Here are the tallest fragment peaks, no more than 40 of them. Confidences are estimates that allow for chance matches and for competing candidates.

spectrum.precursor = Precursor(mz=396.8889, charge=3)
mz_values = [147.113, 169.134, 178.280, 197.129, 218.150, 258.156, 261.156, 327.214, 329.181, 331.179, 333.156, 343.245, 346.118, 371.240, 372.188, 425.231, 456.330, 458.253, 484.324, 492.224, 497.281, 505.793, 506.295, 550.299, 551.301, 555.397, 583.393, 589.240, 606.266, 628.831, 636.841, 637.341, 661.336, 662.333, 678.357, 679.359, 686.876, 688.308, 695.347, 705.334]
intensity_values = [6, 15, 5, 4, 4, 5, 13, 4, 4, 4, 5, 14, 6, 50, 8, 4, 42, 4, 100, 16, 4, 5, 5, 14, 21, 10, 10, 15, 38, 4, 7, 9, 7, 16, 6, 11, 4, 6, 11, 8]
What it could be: {"RTLLVNCQNK": "99%"}
Mods: none; Molecular formula: C49H89N17O15S; Theoretical neutral mass: 1187.6445 Da; Precursor error: +0.3 ppm; Bond coverage: 7 of 9; Residues the ladder does not order: R1-T2, C7-Q8
Marked peaks: 147.113: y1, 261.156: y2, 492.224: y4, 606.266: y5, 705.334: y6, 258.156: b2, 371.240: b3, 484.324: b4, 583.393: b5, 372.188: y3-NH3, 589.240: y5-NH3, 688.308: y6-NH3, 343.245: a3, 456.330: a4, 555.397: a5, 346.118: internal NCQ

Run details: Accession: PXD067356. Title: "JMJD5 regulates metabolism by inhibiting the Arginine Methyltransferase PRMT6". Species in the dataset: Homo sapiens and Mus musculus. Experimental condition: genotype: JMJD5 wild type. Proteins were proteolysed with trypsin. Acquisition: HCD on Orbitrap Fusion Lumos.